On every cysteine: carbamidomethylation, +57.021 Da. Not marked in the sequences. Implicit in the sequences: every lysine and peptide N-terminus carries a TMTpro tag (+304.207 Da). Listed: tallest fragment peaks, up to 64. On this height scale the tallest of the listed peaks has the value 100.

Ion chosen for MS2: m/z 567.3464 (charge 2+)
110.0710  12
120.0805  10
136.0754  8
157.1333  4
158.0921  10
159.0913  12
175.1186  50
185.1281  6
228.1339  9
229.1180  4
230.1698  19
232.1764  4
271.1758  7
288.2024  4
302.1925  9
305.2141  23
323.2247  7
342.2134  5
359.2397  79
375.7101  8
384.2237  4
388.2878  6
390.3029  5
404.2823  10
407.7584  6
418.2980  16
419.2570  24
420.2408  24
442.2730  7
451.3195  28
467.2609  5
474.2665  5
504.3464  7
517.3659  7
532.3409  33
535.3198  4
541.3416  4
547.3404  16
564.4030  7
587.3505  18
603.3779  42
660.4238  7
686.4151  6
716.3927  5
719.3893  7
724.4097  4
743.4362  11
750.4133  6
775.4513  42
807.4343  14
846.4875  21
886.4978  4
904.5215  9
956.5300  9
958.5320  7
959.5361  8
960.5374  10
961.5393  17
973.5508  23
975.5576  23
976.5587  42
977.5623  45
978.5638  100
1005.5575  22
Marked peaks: 158.0921 -> y1-NH3 | 175.1186 -> y1 | 271.1758 -> y2-NH3 | 288.2024 -> y2 | 305.2141 -> tag ion | 342.2134 -> y3-NH3 | 359.2397 -> y3 | 390.3029 -> a1 | 418.2980 -> b1 | 474.2665 -> y4 | 547.3404 -> b2 | 587.3505 -> y5 | 660.4238 -> b3 | 716.3927 -> y6 | 775.4513 -> b4 | 846.4875 -> b5
Proposed sequence: LELDALR (99%)
Calculated mass: 1132.6777 Da
Matched intensity: 31%
Bonds covered: 6 of 6
Precursor neutral mass: 1132.678 Da
Order taken from the database: none

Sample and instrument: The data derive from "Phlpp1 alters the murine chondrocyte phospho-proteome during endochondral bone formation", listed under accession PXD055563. Derived from Mus musculus. Recorded for this sample: material: chondrocytes; extract: total protein (unenriched); fraction: 03. Proteins were cut into peptides with trypsin. Instrument of acquisition: Orbitrap Fusion Lumos.